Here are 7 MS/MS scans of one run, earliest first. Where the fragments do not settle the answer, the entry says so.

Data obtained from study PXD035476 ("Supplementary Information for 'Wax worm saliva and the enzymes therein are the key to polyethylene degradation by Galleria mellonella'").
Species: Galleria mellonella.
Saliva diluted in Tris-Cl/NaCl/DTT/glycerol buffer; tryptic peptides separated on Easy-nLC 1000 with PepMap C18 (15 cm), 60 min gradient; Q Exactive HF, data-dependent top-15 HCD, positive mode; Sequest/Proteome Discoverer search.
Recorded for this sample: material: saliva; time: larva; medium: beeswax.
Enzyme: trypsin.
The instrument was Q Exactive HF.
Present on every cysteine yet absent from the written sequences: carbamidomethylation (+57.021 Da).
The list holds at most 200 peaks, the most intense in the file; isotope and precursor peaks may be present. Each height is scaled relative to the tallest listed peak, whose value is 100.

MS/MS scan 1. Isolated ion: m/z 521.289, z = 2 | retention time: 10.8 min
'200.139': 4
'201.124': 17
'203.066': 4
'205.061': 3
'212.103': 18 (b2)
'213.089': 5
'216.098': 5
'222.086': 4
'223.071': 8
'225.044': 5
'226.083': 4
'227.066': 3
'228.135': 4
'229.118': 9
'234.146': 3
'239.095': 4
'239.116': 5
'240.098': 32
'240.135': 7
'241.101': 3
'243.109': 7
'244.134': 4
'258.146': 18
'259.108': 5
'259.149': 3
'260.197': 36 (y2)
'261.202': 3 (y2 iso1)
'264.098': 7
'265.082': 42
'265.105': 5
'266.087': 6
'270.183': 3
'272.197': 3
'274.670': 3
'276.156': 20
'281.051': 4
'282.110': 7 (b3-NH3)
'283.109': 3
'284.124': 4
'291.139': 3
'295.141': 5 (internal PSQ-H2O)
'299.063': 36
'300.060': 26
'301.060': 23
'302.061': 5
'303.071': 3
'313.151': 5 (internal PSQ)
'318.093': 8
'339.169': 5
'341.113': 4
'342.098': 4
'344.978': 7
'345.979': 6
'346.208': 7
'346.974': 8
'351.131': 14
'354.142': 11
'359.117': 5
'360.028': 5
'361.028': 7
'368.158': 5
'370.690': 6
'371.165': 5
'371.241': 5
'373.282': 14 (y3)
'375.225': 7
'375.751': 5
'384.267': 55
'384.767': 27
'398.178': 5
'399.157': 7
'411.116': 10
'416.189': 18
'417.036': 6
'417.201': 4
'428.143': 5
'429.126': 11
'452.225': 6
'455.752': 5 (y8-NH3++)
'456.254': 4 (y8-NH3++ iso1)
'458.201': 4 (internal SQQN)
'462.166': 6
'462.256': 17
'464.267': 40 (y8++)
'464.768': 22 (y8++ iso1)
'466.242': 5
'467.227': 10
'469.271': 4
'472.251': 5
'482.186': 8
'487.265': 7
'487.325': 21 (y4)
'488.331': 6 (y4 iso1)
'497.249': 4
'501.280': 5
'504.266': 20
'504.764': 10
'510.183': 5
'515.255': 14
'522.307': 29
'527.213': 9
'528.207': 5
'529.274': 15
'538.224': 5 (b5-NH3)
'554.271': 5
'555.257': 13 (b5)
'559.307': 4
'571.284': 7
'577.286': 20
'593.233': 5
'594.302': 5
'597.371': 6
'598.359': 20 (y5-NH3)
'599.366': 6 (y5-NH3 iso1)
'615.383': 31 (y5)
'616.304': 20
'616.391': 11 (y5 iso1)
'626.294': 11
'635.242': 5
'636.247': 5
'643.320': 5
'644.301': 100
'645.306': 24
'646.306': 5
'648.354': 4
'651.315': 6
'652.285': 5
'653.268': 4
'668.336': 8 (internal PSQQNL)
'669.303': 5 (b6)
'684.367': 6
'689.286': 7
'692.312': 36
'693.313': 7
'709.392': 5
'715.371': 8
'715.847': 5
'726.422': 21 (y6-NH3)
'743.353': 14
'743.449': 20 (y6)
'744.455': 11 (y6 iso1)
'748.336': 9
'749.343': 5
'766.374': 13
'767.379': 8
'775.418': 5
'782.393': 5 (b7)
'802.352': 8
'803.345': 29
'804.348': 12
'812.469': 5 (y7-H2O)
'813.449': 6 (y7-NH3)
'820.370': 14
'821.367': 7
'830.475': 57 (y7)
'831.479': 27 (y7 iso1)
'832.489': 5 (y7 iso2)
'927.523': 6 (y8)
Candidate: NPSQQNLLK [99%]
Modifications: none
Calculated monoisotopic mass: 1040.5615 Da
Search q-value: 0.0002

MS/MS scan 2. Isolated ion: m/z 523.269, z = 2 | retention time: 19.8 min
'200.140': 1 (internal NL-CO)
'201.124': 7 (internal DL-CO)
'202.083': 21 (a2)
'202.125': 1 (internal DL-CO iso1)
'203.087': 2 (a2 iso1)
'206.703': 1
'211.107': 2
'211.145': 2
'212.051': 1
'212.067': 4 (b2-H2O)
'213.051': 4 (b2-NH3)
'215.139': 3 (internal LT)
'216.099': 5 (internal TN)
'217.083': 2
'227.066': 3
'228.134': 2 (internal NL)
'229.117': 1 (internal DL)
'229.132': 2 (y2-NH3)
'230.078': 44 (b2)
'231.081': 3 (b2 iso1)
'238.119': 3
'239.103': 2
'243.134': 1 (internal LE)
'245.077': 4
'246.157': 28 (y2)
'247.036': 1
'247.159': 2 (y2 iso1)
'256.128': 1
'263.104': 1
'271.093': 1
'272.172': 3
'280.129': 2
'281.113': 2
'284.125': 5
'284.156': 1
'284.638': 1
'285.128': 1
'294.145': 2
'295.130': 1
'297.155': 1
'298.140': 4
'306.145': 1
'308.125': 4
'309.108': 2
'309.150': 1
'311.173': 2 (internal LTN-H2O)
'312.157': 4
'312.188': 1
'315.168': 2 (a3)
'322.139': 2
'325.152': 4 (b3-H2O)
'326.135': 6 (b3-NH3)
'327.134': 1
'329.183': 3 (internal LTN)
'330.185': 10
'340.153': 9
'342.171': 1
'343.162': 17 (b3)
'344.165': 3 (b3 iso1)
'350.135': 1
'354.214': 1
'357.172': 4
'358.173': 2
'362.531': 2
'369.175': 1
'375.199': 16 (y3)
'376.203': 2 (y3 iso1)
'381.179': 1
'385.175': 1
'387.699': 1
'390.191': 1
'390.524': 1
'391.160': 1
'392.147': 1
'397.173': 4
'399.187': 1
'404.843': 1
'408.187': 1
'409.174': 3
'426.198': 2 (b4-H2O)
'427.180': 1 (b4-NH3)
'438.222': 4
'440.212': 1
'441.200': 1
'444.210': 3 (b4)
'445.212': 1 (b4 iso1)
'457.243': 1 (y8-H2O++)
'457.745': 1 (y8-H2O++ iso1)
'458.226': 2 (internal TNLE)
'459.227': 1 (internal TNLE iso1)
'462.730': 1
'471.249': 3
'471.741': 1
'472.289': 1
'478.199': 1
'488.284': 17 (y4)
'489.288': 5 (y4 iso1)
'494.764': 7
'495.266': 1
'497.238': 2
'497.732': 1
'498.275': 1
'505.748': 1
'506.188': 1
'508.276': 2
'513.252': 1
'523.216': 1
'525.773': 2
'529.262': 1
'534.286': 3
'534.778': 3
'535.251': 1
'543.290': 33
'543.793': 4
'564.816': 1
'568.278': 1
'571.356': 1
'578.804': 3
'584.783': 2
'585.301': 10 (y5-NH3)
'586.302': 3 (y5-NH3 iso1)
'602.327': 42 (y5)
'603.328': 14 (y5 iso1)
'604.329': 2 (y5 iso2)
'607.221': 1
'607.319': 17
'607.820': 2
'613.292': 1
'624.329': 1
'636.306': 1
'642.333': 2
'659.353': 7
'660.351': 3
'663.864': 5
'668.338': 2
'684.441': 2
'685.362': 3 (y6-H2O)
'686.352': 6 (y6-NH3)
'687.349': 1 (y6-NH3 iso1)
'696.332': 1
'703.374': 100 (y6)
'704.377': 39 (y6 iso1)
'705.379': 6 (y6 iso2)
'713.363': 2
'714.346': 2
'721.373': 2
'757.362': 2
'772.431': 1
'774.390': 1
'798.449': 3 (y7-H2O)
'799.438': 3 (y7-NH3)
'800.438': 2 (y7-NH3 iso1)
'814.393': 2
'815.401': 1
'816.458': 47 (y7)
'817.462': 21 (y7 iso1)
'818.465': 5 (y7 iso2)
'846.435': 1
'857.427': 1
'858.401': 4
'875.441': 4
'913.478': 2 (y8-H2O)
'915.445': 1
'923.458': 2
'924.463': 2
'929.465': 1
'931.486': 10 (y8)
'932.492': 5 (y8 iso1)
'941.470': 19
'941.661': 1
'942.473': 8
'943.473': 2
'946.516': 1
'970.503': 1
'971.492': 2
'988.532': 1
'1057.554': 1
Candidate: NDLTNLEAR [99%]
Modifications: none
Calculated monoisotopic mass: 1044.5200 Da
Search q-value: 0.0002

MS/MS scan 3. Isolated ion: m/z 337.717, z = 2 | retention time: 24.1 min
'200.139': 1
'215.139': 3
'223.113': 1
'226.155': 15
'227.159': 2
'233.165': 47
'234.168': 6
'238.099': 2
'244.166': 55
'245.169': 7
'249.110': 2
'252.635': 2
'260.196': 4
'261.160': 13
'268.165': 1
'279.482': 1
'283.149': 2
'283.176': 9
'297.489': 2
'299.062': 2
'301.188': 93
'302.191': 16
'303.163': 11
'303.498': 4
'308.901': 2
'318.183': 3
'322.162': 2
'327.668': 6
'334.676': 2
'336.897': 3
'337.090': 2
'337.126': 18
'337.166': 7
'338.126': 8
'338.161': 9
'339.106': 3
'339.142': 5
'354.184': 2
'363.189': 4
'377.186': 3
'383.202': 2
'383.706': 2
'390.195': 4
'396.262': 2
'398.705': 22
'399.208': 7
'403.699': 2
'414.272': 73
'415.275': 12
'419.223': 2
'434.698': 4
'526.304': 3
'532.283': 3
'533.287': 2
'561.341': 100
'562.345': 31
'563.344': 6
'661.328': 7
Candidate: none found

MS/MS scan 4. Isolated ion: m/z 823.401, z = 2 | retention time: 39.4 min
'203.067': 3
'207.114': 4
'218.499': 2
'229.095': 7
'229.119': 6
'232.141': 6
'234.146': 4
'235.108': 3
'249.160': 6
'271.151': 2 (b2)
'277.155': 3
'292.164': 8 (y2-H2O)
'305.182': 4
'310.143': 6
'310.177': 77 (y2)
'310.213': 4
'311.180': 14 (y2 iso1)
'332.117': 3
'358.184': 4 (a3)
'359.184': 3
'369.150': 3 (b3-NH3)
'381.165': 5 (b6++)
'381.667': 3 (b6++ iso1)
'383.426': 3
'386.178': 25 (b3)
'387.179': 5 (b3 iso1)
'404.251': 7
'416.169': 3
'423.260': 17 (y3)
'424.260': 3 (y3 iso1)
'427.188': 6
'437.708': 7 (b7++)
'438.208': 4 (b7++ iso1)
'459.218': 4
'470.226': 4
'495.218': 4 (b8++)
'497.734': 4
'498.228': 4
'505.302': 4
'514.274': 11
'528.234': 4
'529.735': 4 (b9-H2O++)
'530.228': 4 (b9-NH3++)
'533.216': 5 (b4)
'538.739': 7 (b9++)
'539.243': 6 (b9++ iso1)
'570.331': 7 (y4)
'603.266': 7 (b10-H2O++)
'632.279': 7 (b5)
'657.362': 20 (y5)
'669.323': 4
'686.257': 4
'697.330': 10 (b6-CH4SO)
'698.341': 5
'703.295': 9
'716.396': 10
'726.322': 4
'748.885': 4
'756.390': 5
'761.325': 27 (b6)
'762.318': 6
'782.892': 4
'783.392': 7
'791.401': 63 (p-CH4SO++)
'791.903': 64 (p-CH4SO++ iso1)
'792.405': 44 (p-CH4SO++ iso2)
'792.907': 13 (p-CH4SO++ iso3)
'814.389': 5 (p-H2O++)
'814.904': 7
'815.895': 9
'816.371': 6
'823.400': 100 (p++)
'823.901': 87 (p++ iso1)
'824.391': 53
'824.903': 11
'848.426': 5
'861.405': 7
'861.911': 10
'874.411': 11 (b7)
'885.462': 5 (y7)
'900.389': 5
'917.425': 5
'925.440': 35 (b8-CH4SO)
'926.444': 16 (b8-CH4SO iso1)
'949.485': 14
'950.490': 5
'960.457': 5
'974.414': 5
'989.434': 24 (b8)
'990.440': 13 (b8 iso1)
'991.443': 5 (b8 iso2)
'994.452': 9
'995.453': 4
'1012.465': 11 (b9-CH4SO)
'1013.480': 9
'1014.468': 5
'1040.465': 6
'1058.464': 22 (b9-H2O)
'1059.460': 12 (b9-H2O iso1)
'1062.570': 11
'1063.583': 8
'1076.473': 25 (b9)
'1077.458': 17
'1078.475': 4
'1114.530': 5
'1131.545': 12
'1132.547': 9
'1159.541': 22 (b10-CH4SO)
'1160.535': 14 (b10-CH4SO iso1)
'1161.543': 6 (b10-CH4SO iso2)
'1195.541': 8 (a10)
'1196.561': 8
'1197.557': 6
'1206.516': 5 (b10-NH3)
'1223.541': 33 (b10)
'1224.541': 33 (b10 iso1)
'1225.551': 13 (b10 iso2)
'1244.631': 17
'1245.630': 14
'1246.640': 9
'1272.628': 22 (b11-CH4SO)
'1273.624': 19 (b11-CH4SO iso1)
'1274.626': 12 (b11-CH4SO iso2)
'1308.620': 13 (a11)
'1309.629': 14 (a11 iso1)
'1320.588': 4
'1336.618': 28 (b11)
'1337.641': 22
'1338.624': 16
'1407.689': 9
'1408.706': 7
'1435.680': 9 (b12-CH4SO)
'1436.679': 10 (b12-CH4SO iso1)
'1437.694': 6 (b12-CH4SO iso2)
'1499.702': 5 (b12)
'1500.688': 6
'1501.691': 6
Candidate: RNDM(ox)VEIDSFLYK [99%]
Modifications: oxidation on M4
Calculated monoisotopic mass: 1644.7818 Da
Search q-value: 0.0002

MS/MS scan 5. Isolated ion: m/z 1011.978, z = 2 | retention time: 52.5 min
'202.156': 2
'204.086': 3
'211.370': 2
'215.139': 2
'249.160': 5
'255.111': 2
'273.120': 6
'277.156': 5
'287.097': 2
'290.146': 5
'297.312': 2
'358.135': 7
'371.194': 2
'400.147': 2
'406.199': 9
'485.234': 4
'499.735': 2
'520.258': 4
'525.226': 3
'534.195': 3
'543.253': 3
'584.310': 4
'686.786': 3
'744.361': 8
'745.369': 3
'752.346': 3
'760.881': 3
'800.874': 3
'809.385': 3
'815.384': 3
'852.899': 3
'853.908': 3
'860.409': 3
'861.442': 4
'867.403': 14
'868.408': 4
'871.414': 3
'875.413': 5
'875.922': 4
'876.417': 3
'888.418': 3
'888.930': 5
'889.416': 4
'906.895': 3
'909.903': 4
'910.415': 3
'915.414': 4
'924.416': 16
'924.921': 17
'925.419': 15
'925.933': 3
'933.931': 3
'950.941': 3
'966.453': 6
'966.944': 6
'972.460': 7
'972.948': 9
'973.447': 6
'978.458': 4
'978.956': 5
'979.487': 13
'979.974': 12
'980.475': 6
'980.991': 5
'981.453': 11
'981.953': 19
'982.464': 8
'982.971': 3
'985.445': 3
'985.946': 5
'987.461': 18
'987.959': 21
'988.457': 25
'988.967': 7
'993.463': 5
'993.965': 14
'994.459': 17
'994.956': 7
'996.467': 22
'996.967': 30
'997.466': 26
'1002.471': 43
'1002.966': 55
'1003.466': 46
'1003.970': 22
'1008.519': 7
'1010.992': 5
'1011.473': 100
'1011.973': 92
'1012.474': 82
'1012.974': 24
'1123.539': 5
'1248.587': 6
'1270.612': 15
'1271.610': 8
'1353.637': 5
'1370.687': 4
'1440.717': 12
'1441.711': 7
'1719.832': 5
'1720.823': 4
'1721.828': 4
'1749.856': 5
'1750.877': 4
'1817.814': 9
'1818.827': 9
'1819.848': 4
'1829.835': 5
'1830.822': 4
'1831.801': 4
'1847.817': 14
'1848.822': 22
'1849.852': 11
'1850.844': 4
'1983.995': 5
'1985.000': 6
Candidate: not identified

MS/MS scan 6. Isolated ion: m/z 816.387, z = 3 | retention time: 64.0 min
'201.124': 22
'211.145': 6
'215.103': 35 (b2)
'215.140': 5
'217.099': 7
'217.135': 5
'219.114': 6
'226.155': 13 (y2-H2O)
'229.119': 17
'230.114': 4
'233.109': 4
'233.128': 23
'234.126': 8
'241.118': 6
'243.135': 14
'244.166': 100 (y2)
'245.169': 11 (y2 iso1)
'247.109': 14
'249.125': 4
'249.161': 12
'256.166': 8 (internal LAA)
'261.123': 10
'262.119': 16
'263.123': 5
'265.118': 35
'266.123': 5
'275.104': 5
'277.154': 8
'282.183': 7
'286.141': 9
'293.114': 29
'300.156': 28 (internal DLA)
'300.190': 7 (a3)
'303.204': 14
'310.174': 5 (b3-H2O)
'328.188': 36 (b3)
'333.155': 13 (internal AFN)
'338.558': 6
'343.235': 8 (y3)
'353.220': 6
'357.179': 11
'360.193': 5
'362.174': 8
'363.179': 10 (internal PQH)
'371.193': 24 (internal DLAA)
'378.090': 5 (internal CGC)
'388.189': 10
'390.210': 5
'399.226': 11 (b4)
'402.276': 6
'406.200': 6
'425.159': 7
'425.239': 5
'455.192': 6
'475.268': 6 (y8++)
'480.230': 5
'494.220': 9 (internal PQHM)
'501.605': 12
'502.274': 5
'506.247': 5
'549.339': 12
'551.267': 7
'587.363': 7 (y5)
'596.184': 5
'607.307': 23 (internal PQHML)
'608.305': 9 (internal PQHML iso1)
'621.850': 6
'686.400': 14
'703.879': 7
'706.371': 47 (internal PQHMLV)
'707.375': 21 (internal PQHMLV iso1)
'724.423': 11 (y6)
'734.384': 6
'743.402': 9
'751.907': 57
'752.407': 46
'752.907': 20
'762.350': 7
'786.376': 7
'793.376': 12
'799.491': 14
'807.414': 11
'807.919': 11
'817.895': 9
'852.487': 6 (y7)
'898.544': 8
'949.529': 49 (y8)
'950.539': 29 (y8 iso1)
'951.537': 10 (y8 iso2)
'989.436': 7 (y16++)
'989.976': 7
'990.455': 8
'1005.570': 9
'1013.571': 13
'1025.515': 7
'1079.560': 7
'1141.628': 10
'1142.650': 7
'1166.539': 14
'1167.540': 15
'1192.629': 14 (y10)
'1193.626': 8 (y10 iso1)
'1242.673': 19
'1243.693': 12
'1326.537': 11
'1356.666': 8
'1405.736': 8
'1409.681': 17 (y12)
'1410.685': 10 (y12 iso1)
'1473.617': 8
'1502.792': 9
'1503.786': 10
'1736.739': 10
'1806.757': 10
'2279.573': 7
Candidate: VDLAAFNFCGCGWPQHMLVPK [99%]
Modifications: only the fixed ones
Calculated monoisotopic mass: 2446.1384 Da
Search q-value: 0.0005

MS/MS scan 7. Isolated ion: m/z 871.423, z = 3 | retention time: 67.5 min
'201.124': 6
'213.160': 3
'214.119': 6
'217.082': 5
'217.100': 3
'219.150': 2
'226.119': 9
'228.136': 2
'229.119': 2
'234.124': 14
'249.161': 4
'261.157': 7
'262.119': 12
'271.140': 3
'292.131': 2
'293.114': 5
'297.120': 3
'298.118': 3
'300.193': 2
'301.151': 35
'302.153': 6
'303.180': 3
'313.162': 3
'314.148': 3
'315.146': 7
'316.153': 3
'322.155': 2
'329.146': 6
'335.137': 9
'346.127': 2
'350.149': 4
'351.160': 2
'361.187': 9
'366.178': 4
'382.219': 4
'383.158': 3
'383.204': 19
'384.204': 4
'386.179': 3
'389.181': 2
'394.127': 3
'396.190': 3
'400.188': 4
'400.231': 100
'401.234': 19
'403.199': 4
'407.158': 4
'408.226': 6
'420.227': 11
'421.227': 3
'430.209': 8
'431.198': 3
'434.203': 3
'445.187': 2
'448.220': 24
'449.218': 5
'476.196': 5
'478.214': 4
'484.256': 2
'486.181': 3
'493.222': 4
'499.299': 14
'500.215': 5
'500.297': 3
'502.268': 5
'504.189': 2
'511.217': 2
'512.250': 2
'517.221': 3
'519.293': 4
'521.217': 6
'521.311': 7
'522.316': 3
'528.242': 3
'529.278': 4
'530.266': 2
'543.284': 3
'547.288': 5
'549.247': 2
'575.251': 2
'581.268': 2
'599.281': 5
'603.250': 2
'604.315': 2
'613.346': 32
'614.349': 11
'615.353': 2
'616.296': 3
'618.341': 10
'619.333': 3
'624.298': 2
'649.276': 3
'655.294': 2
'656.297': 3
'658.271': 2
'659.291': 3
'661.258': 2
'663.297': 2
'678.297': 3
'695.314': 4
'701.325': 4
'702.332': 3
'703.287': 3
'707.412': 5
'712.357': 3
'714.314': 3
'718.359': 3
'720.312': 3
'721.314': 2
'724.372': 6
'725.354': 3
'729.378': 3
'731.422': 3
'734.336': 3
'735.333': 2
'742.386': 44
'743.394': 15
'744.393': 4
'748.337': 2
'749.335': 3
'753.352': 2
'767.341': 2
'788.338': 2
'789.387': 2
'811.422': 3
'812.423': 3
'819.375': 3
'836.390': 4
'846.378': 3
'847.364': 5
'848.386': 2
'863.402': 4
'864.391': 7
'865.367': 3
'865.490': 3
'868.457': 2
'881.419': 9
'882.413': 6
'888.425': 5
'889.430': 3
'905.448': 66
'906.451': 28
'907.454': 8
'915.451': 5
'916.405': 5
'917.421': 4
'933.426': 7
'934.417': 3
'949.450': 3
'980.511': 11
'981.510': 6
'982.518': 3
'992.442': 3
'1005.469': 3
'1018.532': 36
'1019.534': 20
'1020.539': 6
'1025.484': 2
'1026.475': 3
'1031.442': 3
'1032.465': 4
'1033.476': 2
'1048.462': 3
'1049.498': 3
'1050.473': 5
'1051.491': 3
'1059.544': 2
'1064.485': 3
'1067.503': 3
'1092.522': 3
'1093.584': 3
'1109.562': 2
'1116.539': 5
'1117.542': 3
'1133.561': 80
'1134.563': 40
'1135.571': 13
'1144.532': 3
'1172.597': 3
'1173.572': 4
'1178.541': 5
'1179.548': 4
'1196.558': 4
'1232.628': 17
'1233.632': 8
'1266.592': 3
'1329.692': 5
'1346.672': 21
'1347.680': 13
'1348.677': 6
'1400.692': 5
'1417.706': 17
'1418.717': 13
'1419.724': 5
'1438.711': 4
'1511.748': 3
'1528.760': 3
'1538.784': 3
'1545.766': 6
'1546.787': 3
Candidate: unidentified